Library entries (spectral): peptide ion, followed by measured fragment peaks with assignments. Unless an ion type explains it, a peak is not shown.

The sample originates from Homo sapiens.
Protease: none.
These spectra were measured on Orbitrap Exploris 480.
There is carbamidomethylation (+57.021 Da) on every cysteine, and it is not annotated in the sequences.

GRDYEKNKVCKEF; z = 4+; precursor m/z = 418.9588
1. 102.055|22% <imm(E)>
2. 120.081|100% <imm(F)>
3. 136.076|22% <imm(Y)>
4. 166.086|16% <y1>
5. 329.157|27% <b3>
6. 414.456|16% <prec-H2O++++>
7. 414.701|15% <prec-NH3++++>
8. 414.952|11% <prec-NH3++++ isotope>
9. 448.892|13% <y10+++>
10. 460.237|10% <b11+++>
11. 492.221|16% <b4>
12. 496.250|9% <b8++>
13. 503.251|21% <b12+++>
14. 526.782|13% <y8++>
15. 583.261|8% <y4>
16. 621.261|12% <b5>
Match confidence: 0.99

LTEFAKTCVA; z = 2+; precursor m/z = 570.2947
1. 102.055|29% <imm(E)>
2. 120.081|23% <imm(F)>
3. 187.145|96% <a2>
4. 189.124|17% <y2>
5. 197.129|59% <b2-H2O>
6. 200.140|12% <int(AK)>
7. 203.103|17% <int(TE-CO)>
8. 215.140|86% <b2>
9. 231.097|24% <int(TE)>
10. 326.172|42% <b3-H2O>
11. 344.183|13% <b3>
12. 476.240|11% <b8++>
13. 489.254|16% <int(KTCV)>
14. 560.289|13% <y5-H2O>
15. 561.289|22% <prec-H2O++>
16. 578.300|36% <y5>
17. 649.336|55% <y6>
18. 796.404|95% <y7>
19. 907.438|20% <y8-H2O>
20. 925.447|100% <y8>
21. 933.452|12% <b8-H2O>
22. 951.463|34% <b8>
23. 1026.495|36% <y9>
Match confidence: 0.99

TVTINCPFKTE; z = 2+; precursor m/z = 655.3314
1. 102.055|4% <imm(E)>
2. 120.081|6% <imm(F)>
3. 148.061|8% <y1>
4. 173.129|100% <a2>
5. 187.144|16% <int(TI-CO)>
6. 201.124|43% <b2>
7. 215.139|8% <int(TI)>
8. 231.097|3% <y2-H2O>
9. 245.130|3% <int(PF)>
10. 249.108|16% <y2>
11. 275.081|5% <int(NC)>
12. 284.161|12% <b3-H2O>
13. 302.172|18% <b3>
14. 329.183|4% <int(TIN)>
15. 373.224|16% <int(PFK)>
16. 377.203|10% <y3>
17. 397.245|7% <b4-H2O>
18. 489.213|4% <int(TINC)>
19. 533.255|5% <int(CPFK)>
20. 555.269|6% <y9++>
21. 621.325|30% <y5>
22. 646.321|8% <prec-H2O++>
23. 671.322|4% <b6-H2O>
24. 689.327|4% <b6>
25. 781.355|15% <y6>
26. 878.370|3% <y7-NH3>
27. 895.399|36% <y7>
28. 1008.483|16% <y8>
29. 1091.521|5% <y9-H2O>
30. 1109.531|68% <y9>
Match confidence: 0.99

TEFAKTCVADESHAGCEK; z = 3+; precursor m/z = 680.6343
1. 110.072|24% <imm(H)>
2. 120.081|19% <imm(F)>
3. 129.102|53% <y1-H2O>
4. 147.113|15% <y1>
5. 203.104|69% <a2>
6. 231.098|100% <b2>
7. 351.156|19% <y6++>
8. 378.167|29% <b3>
9. 394.673|20% <y7++>
10. 449.204|12% <b4>
11. 459.192|11% <y8++>
12. 493.208|27% <y4>
13. 552.228|11% <y10++>
14. 564.245|45% <y5>
15. 603.936|67% <y16+++>
16. 674.631|28% <prec-H2O+++>
17. 701.305|22% <y6>
18. 732.298|41% <y13++>
19. 788.339|27% <y7>
20. 796.347|45% <y14++>
21. 831.866|43% <y15++>
22. 905.402|73% <y16++>
23. 917.383|18% <y8>
24. 947.395|11% <b17++>
25. 1032.408|29% <y9>
26. 1103.449|32% <y10>
Match confidence: 0.99